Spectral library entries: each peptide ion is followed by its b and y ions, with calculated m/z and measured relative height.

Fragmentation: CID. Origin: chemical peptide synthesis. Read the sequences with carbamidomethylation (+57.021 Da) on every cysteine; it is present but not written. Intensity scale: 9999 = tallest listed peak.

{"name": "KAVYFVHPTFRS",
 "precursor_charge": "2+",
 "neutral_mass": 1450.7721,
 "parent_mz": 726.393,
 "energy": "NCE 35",
 "msms": {"262.1510": [131, "y2"], "299.2078": [511, "b3"], "372.6930": [250, "y6(2+)"], "409.2194": [232, "y3"], "422.2272": [116, "y7(2+)"], "423.2371": [29, "b7(2+)"], "462.2711": [953, "b4"], "495.7614": [694, "y8(2+)"], "510.2671": [634, "y4"], "522.2873": [39, "b9(2+)"], "577.2931": [1282, "y9(2+)"], "607.3198": [9999, "y5"], "609.3395": [2403, "b5"], "626.8273": [2651, "y10(2+)"], "662.3458": [2197, "y11(2+)"], "673.8720": [3044, "b11(2+)"], "708.4079": [4970, "b6"], "744.3787": [8788, "y6"], "843.4471": [4528, "y7"], "845.4669": [6318, "b7"], "942.5196": [184, "b8"], "990.5156": [4511, "y8"], "1043.5673": [164, "b9"], "1153.5789": [3369, "y9"], "1190.6357": [168, "b10"], "1252.6473": [803, "y10"], "1323.6844": [683, "y11"]}}

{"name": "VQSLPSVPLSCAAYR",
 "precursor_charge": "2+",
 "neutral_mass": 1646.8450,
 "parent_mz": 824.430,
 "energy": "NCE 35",
 "msms": {"315.1663": [372, "b3"], "338.1823": [113, "y2"], "409.2194": [131, "y3"], "428.2504": [716, "b4"], "469.2317": [21, "y8(2+)"], "480.2565": [97, "y4"], "525.3031": [77, "b5"], "562.2819": [37, "y10(2+)"], "610.8082": [1136, "y11(2+)"], "612.3351": [172, "b6"], "640.2872": [185, "y5"], "667.3503": [619, "y12(2+)"], "710.8663": [395, "y13(2+)"], "711.4036": [1937, "b7"], "727.3192": [259, "y6"], "774.8956": [153, "y14(2+)"], "808.4564": [111, "b8"], "840.4033": [44, "y7"], "921.5404": [269, "b9"], "937.4560": [7441, "y8"], "1008.5724": [69, "b10"], "1036.5244": [377, "y9"], "1123.5564": [242, "y10"], "1168.6030": [57, "b11"], "1220.6093": [9999, "y11"], "1239.6401": [57, "b12"], "1310.6772": [105, "b13"], "1333.6932": [232, "y12"], "1420.7253": [854, "y13"], "1473.7406": [134, "b14"]}}

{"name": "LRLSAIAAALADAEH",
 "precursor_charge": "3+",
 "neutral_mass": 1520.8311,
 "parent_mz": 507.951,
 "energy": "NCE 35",
 "msms": {"156.0768": [332, "y1"], "178.5819": [16, "y3(2+)"], "192.1419": [8, "b3(2+)"], "236.0953": [13, "y4(2+)"], "270.1924": [59, "b2"], "271.6139": [51, "y5(2+)"], "285.1194": [346, "y2"], "328.1559": [1050, "y6(2+)"], "356.1565": [768, "y3"], "363.2371": [912, "b7(2+)"], "363.6745": [912, "y7(2+)"], "383.2765": [120, "b3"], "398.7556": [3139, "b8(2+)"], "399.1931": [3139, "y8(2+)"], "434.2742": [6454, "b9(2+)"], "434.7116": [3859, "y9(2+)"], "470.3085": [1203, "b4"], "471.1834": [5795, "y4"], "490.8162": [9999, "b10(2+)"], "491.2536": [6201, "y10(2+)"], "526.3348": [3669, "b11(2+)"], "526.7722": [3791, "y11(2+)"], "541.3456": [437, "b5"], "542.2205": [9384, "y5"], "583.8482": [2068, "b12(2+)"], "619.3668": [1505, "b13(2+)"], "654.4297": [607, "b6"], "655.3046": [4528, "y6"], "683.8881": [1030, "b14(2+)"], "725.4669": [841, "b7"], "726.3417": [1930, "y7"], "796.5040": [666, "b8"], "797.3788": [754, "y8"], "867.5411": [1815, "b9"], "868.4159": [1018, "y9"], "980.6251": [33, "b10"], "981.5000": [15, "y10"], "1166.6892": [17, "b12"], "1237.7263": [3, "b13"], "1252.6532": [7, "y13"]}}

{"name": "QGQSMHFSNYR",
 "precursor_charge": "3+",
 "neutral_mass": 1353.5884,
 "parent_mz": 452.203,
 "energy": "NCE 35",
 "msms": {"175.1190": [613, "y1"], "186.0873": [258, "b2"], "226.6162": [178, "y3(2+)"], "270.1323": [158, "y4(2+)"], "314.1459": [166, "b3"], "335.1423": [296, "b6(2+)"], "338.1823": [384, "y2"], "343.6665": [606, "y5(2+)"], "401.1779": [29, "b4"], "408.6765": [429, "b7(2+)"], "412.1959": [5541, "y6(2+)"], "452.1925": [19, "b8(2+)"], "452.2252": [19, "y3"], "477.7162": [4304, "y7(2+)"], "509.2140": [50, "b9(2+)"], "521.2322": [9999, "y8(2+)"], "532.2184": [12, "b5"], "539.2573": [951, "y4"], "585.2615": [737, "y9(2+)"], "613.7722": [765, "y10(2+)"], "669.2773": [6313, "b6"], "686.3256": [1094, "y5"], "816.3458": [75, "b7"], "823.3846": [114, "y6"], "903.3777": [67, "b8"], "1017.4207": [29, "b9"]}}

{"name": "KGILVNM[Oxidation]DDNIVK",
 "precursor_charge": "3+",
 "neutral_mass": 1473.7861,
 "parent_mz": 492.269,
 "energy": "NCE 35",
 "msms": {"147.1128": [2010, "y1"], "186.1237": [38, "b2"], "206.6496": [20, "b4(2+)"], "237.1577": [45, "y4(2+)"], "246.1812": [2656, "y2"], "256.1837": [392, "b5(2+)"], "294.6712": [61, "y5(2+)"], "299.2078": [829, "b3"], "313.2052": [476, "b6(2+)"], "352.1847": [270, "y6(2+)"], "359.2653": [409, "y3"], "386.7229": [9091, "b7(2+)"], "412.2918": [3733, "b4"], "425.7024": [4165, "y7(2+)"], "444.2364": [1864, "b8(2+)"], "473.3082": [1333, "y4"], "482.7238": [8271, "y8(2+)"], "501.7499": [231, "b9(2+)"], "511.3603": [7587, "b5"], "532.2581": [1411, "y9(2+)"], "558.7713": [953, "b10(2+)"], "588.3351": [4082, "y5"], "615.3134": [4401, "b11(2+)"], "625.4032": [3349, "b6"], "645.3421": [131, "y11(2+)"], "664.8476": [9999, "b12(2+)"], "673.8528": [638, "y12(2+)"], "703.3621": [7133, "y6"], "772.4386": [285, "b7"], "850.3975": [1148, "y7"], "887.4655": [32, "b8"], "964.4404": [348, "y8"], "1002.4924": [22, "b9"], "1063.5088": [20, "y9"], "1116.5354": [137, "b10"], "1229.6195": [157, "b11"]}}